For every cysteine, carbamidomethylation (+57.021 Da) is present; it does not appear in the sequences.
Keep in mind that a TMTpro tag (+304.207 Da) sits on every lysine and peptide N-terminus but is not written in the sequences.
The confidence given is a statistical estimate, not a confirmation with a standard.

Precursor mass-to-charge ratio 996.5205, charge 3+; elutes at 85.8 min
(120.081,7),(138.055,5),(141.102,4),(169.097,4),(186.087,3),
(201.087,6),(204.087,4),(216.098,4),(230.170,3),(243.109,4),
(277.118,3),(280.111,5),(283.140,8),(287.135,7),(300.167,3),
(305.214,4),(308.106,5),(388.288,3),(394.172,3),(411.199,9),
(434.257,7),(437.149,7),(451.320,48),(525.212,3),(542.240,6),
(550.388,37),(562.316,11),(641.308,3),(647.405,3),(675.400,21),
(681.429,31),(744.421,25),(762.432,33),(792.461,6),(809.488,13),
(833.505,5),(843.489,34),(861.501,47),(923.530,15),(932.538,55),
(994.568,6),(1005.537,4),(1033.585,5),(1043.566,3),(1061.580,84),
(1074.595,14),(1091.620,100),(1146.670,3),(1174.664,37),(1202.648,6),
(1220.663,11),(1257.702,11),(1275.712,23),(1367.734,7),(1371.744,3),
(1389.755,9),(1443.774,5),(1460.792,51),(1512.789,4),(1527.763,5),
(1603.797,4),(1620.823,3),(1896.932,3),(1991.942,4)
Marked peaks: imm(F) = 120.081 | PA-CO internal = 141.102 | PA internal = 169.097 | NA internal = 186.087 | AE internal = 201.087 | TN internal = 216.098 | NQ internal = 243.109 | FE internal = 277.118 | CF-CO internal = 280.111 | PAN internal = 283.140 | TNA internal = 287.135 | whole tag = 305.214 | CF internal = 308.106 | PANQ internal = 411.199 | b(1) = 434.257 | CFE internal = 437.149 | y(1) = 451.320 | PANQM internal = 542.240 | y(2) = 550.388 | b(2) = 562.316 | PANQMV internal = 641.308 | a(3) = 647.405 | b(3) = 675.400 | y(3) = 681.429 | b(4)-H2O = 744.421 | b(4) = 762.432 | y(4)-NH3 = 792.461 | y(4) = 809.488 | a(5) = 833.505 | b(5)-H2O = 843.489 | b(5) = 861.501 | y(5) = 923.530 | b(6) = 932.538 | y(6) = 994.568 | a(7) = 1033.585 | b(7)-H2O = 1043.566 | b(7) = 1061.580 | y(7)-NH3 = 1074.595 | y(7) = 1091.620 | a(8) = 1146.670 | b(8) = 1174.664 | y(8)-H2O = 1202.648 | y(8) = 1220.663 | b(9)-H2O = 1257.702 | b(9) = 1275.712 | y(9) = 1367.734 | b(10)-H2O = 1371.744 | b(10) = 1389.755 | b(11)-NH3 = 1443.774 | b(11) = 1460.792 | y(10) = 1527.763 | b(12)-NH3 = 1603.797 | b(12) = 1620.823 | b(14) = 1896.932
Suggested sequence: EQLSVAEITNACFEPANQMVK
Assignment confidence: 99%
Formula: C117[13C]14H213N29[15N]4O41S2; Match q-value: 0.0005; Precursor neutral mass: 2986.540 Da; Cleavage: one end was not made by the enzyme; Residues whose order the peaks leave open: none

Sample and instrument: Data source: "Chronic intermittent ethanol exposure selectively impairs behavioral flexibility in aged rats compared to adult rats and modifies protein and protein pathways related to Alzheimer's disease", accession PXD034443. Sample species: Rattus norvegicus. Proteolytic enzyme: trypsin. The instrument in this experiment was Q Exactive HF.